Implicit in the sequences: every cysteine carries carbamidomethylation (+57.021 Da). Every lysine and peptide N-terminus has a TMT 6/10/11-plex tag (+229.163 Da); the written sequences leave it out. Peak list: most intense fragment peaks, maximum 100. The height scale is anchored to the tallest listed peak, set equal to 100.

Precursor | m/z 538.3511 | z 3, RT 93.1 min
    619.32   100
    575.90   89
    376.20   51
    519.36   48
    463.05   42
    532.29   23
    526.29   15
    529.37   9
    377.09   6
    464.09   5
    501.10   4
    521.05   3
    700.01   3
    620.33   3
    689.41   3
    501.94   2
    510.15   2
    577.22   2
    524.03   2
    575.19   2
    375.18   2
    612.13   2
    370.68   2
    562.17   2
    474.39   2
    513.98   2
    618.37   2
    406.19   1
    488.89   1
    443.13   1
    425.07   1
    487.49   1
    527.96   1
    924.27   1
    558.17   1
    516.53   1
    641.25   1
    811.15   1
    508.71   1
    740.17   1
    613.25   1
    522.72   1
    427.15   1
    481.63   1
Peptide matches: {"NVPSLAILLSK": "99%"}
Mods: only the fixed ones; Bonds covered: 4 of 10; From protein: Ribonuclease P protein subunit p25 (Rpp25, Q91WE3); Position in protein: 131-141; Species: Mus musculus; Residues whose order the peaks leave open: N1-I7
Peak identities: {"y1": 376.20, "y1 13C": 377.09, "y2 or b7++": 463.05, "b8-H2O++": 510.15, "b8++": 519.36, "parent-H2O+++": 532.29, "b9++": 575.90, "b10++": 619.32, "y4": 689.41}

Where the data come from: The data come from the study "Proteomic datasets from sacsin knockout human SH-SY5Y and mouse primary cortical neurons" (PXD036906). The sample material stems from Mus musculus. Enzyme used for proteolysis: trypsin. Frag. method: CID. Fragments were measured at unit resolution, so match them within 0.5 m/z.